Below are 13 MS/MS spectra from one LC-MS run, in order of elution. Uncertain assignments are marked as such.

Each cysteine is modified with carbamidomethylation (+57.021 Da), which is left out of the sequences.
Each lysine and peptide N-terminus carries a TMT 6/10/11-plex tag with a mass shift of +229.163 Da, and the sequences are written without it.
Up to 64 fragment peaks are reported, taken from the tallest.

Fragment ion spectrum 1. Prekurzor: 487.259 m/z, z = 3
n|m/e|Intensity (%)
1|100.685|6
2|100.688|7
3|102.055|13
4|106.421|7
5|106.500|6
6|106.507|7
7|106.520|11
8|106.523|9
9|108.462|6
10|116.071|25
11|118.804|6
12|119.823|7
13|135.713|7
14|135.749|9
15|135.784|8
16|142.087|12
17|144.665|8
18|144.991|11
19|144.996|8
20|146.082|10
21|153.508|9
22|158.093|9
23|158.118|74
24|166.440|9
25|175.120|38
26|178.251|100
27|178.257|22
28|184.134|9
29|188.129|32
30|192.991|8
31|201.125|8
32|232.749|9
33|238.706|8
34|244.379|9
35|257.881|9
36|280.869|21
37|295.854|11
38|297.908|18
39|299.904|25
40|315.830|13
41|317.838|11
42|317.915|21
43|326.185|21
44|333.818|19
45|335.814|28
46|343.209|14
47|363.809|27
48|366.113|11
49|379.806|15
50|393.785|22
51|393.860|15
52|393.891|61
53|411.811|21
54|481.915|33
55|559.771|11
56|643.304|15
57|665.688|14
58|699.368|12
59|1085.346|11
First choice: none found

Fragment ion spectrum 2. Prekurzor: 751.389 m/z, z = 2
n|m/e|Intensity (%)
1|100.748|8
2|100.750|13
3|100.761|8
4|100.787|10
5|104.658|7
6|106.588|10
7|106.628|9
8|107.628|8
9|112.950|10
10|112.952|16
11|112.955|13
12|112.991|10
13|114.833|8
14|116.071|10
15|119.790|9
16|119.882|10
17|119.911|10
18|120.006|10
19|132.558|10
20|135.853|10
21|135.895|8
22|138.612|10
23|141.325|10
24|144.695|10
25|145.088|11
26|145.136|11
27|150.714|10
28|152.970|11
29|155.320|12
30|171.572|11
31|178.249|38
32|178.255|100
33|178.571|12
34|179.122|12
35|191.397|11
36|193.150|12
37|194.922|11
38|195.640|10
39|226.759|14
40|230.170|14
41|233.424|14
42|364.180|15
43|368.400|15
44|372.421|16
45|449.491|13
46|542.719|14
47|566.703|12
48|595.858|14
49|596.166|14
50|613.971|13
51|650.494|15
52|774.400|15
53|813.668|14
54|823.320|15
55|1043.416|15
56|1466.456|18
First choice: unidentified

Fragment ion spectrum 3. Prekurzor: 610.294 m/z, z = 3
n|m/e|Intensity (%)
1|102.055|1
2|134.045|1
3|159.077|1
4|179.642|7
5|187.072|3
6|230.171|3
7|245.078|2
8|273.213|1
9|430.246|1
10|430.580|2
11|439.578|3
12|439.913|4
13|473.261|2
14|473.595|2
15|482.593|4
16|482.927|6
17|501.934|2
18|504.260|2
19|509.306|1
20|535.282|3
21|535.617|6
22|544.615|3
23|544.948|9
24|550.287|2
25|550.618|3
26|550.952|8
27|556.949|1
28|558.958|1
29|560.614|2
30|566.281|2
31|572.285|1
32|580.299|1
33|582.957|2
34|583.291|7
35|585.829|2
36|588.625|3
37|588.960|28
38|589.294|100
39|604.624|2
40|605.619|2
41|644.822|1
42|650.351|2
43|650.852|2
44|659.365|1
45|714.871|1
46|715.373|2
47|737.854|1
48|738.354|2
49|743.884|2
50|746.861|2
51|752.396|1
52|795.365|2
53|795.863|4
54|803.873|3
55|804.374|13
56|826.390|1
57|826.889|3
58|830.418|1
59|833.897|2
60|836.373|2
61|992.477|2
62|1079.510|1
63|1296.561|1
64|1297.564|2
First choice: RM[+15.9949]GCSGKEEGED [0.65]; alternatively anything else [0.35]
Peak annotations:
immonium E	102.055
y1+	134.045
cleaved tag	230.171
y2-H2O+	245.078
precursor-CH4SO+++	588.960
precursor-NH3+++	604.624
b9-NH3++	746.861
b6-CH4SO+	830.418
y7+	992.477
y8+	1079.510
y10+	1296.561
y10+ isotope	1297.564

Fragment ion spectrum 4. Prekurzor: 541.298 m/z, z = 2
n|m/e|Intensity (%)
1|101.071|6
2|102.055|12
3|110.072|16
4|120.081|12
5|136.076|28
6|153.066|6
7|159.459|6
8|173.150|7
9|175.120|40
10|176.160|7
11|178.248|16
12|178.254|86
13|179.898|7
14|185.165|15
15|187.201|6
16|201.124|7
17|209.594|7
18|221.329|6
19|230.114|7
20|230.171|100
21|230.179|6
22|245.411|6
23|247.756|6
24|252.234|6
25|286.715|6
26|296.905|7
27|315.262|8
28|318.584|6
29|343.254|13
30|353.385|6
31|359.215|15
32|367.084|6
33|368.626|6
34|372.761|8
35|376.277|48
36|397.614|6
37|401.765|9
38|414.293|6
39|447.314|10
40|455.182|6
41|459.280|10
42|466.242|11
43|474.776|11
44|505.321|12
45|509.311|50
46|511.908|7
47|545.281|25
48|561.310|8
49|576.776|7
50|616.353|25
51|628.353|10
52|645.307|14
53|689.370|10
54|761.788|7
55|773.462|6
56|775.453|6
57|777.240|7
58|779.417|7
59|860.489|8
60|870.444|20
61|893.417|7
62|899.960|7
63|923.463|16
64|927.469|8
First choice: LASDYQR [0.40]; alternatively anything else [0.60]
Peak annotations:
immonium Q	101.071
immonium Y	136.076
y1+	175.120
cleaved tag	230.171
a1+	315.262
b1+	343.254
b2+	414.293
y3+	466.242
b4+	616.353
b5+	779.417

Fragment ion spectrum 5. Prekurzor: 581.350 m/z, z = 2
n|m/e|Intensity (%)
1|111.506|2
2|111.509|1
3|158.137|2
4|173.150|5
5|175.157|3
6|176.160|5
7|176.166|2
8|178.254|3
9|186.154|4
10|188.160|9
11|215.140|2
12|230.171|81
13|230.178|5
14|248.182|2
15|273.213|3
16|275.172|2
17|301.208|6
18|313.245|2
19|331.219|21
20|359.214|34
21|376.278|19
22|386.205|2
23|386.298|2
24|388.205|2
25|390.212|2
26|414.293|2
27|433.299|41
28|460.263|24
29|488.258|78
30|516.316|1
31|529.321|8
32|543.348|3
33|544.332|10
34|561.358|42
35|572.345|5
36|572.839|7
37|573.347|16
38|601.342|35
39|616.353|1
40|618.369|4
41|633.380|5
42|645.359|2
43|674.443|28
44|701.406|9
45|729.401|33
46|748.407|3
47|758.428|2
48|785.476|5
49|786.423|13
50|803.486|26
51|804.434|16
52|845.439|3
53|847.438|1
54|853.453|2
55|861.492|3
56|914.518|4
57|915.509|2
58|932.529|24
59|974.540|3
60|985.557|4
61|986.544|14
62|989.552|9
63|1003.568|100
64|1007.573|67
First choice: none found

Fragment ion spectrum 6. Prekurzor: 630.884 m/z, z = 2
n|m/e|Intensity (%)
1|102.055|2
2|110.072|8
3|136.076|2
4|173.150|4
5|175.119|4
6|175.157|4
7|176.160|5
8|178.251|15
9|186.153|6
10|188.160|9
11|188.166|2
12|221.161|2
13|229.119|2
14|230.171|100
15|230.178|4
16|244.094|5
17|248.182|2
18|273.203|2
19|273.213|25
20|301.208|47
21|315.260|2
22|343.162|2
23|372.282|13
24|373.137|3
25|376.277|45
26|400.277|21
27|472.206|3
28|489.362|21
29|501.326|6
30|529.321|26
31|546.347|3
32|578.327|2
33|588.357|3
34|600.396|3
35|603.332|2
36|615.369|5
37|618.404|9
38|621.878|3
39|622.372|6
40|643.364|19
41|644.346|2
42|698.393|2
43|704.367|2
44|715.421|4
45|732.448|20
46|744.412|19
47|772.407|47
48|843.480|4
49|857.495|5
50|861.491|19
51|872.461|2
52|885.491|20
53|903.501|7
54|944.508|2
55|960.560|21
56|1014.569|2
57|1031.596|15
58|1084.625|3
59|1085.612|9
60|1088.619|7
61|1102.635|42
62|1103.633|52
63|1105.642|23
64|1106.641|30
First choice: AVENEIK [0.95]
Elemental formula: C50[13C]8H99N11[15N]2O17
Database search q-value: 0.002
Taxon: Desulfitobacterium hafniense
Peak annotations:
immonium E	102.055
int. VE	229.119
cleaved tag	230.171
int. EN	244.094
a1+	273.213
b1+	301.208
int. VEN	343.162
a2+	372.282
int. ENE	373.137
y1+	376.277
b2+	400.277
int. VENE	472.206
y2+	489.362
a3+	501.326
b3+	529.321
y3-H2O+	600.396
a4+	615.369
y3+	618.404
precursor-H2O++	621.878
precursor-NH3++	622.372
b4+	643.364
y4-NH3+	715.421
y4+	732.448
a5+	744.412
b5+	772.407
y5-H2O+	843.480
a6+	857.495
y5+	861.491
b6+	885.491
y6+	960.560

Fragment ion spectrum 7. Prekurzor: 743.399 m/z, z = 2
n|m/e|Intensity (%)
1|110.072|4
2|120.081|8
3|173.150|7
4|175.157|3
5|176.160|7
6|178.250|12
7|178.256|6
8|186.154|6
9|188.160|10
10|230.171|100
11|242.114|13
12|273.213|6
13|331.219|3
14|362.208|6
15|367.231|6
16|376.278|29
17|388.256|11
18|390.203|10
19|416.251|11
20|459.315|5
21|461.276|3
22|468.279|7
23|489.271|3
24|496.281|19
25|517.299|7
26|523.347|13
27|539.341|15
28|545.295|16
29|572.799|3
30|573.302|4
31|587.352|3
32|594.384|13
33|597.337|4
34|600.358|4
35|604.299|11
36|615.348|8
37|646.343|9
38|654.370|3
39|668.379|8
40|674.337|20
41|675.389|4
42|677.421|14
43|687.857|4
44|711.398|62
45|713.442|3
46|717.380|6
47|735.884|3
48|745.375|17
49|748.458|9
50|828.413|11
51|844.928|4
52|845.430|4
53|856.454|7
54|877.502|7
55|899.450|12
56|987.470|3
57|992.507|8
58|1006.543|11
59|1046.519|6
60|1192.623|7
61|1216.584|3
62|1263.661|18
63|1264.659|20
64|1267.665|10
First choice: WEEAM[+15.9949]AFK [0.95]
Elemental formula: C63[13C]8H106N12[15N]2O18S
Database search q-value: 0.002
Taxon: Desulfitobacterium hafniense
Peak annotations:
immonium F	120.081
cleaved tag	230.171
y1+	376.278
a1+	388.256
b1+	416.251
a2+	517.299
y2+	523.347
b2+	545.295
y3+	594.384
a3+	646.343
b3+	674.337
y4-CH4SO+	677.421
precursor-CH4SO++	711.398
a4+	717.380
b4+	745.375
y5-CH4SO+	748.458
b5-CH4SO+	828.413
y6-CH4SO+	877.502
b6-CH4SO+	899.450
y7-CH4SO+	1006.543
b7-CH4SO+	1046.519

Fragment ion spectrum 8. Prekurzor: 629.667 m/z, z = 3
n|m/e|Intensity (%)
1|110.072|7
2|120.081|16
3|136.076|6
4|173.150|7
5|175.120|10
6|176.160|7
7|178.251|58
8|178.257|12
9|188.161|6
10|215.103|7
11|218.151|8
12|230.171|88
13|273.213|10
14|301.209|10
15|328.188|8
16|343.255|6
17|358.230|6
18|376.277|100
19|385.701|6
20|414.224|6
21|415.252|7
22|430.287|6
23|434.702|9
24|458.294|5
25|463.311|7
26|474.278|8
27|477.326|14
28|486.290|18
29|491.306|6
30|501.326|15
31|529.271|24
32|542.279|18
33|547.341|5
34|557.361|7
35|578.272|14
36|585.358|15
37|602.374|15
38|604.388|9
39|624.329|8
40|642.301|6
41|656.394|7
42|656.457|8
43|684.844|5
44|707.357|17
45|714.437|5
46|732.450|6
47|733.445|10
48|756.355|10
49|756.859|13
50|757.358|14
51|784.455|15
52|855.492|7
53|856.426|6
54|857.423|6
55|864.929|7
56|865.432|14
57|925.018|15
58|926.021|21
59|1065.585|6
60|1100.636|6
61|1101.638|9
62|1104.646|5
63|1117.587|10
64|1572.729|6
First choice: not identified

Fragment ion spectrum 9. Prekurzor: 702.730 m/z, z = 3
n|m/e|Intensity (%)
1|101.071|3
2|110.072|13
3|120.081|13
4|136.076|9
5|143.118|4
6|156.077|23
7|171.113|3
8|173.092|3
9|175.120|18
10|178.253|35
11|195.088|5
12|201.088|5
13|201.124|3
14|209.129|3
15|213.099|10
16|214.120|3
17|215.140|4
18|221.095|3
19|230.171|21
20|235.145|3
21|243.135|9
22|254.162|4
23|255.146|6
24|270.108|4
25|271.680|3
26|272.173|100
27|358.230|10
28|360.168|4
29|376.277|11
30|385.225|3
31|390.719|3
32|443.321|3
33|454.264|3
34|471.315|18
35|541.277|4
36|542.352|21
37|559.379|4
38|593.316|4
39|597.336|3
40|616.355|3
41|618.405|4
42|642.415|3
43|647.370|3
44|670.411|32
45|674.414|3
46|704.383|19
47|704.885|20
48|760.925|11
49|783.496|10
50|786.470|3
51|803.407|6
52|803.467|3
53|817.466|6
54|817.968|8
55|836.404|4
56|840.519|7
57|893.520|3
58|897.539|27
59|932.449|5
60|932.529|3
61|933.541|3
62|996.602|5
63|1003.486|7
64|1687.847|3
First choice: no reliable match

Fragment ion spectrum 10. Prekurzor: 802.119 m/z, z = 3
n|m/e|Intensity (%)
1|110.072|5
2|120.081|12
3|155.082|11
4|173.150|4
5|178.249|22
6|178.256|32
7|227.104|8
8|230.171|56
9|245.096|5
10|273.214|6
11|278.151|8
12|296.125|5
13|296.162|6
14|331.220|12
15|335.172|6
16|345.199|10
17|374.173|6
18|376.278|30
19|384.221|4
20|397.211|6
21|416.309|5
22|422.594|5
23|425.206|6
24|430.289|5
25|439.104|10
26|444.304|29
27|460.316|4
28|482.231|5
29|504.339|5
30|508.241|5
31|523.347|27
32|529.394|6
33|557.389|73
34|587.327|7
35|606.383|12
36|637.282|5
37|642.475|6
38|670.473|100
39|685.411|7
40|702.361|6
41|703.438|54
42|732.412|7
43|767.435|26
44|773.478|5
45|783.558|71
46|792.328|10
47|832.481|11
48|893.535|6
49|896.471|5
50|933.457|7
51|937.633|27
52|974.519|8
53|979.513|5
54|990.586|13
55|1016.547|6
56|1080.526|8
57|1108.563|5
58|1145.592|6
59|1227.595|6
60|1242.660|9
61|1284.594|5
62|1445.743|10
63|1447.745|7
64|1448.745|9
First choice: TIILLPGPPTEM[+15.9949]EPM[+15.9949]FK [0.98]
Elemental formula: C105[13C]8H184N20[15N]2O30S2
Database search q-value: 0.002
Taxon: Desulfitobacterium hafniense
Peak annotations:
immonium F	120.081
int. PG	155.082
int. EP	227.104
cleaved tag	230.171
int. PM[+15.9949]	245.096
int. PPT-H2O	278.151
int. PPT	296.162
b1+	331.220
y1+	376.278
y4++	384.221
a2+	416.309
int. PPTE	425.206
b2+	444.304
y2+	523.347
a3+	529.394
b3+	557.389
y3-CH4SO+	606.383
a4+	642.475
b4+	670.473
y4-CH4SO+	703.438
y4+	767.435
b5+	783.558
y5-CH4SO+	832.481
y5+	896.471
b7+	937.633
y6-CH4SO+	979.513
y7-CH4SO+	1108.563

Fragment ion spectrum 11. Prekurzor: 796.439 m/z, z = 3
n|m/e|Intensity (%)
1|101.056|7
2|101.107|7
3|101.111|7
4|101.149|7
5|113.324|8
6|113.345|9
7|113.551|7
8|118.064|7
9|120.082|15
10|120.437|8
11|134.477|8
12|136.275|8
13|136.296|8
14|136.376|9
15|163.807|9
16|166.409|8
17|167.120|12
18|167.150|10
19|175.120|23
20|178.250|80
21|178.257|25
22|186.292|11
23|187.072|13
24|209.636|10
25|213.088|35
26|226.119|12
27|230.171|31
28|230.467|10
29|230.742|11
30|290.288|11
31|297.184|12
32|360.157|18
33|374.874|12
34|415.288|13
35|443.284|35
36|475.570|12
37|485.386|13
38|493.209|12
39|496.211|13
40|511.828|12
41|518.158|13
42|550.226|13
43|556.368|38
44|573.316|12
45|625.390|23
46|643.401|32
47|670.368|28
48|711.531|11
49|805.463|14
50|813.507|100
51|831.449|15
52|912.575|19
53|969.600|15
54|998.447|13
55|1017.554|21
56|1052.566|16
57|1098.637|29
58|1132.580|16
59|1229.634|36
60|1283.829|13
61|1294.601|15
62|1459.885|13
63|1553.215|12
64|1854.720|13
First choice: none found

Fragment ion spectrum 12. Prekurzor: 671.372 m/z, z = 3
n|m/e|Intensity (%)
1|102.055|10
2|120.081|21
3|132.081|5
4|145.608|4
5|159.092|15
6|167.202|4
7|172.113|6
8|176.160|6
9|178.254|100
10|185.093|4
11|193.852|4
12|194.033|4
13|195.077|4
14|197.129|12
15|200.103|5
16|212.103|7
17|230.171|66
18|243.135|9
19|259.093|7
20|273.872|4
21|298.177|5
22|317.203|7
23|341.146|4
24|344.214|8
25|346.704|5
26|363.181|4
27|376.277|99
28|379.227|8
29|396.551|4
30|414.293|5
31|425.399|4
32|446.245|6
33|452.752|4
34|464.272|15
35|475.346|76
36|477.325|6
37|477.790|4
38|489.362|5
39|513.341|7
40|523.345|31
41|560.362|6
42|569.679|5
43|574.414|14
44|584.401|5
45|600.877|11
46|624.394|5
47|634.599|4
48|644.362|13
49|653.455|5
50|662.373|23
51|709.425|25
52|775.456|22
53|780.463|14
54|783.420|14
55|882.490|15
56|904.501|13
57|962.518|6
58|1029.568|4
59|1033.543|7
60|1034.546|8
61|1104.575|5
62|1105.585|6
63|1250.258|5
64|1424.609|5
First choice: SFPTLEEAQAWFK [0.99]
Elemental formula: C90[13C]8H144N18[15N]2O25
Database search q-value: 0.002
Taxon: Desulfitobacterium hafniense
Peak annotations:
immonium E	102.055
immonium F	120.081
immonium W	159.092
cleaved tag	230.171
b1+	317.203
y3-NH3++	346.704
y1+	376.277
b2+	464.272
y2+	523.345
b4-H2O+	644.362
b4+	662.373
y3+	709.425
b5+	775.456
y4+	780.463
b6+	904.501
b7+	1033.543
b7+ isotope	1034.546
b8+	1104.575
b8+ isotope	1105.585

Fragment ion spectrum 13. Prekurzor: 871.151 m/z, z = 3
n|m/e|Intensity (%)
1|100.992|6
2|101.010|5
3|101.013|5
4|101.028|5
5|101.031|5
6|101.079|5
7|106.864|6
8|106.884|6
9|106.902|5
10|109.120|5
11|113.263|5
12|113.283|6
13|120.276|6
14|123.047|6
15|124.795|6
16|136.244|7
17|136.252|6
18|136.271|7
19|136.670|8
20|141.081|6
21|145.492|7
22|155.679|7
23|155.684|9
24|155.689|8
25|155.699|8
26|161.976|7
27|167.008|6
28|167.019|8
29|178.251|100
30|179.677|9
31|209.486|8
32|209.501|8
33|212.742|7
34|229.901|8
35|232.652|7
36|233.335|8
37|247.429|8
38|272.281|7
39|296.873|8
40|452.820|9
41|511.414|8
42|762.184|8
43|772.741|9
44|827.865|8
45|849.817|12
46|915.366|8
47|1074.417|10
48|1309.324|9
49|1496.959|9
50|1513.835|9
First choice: none found

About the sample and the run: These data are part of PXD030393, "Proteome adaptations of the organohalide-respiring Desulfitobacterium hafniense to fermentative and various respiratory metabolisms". The sample was obtained from Desulfitobacterium hafniense DCB-2. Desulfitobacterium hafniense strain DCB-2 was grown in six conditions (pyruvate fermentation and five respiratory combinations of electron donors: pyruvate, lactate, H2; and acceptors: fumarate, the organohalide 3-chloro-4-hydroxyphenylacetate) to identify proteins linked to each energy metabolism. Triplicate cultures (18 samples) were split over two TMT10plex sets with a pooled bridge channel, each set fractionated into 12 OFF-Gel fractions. Sample details: strain: DCB-2; material: cells; extract: OFF-Gel peptide fraction; fraction: 02. The proteins had been digested by trypsin. The instrument was Orbitrap Fusion Lumos, and the fragmentation method was HCD.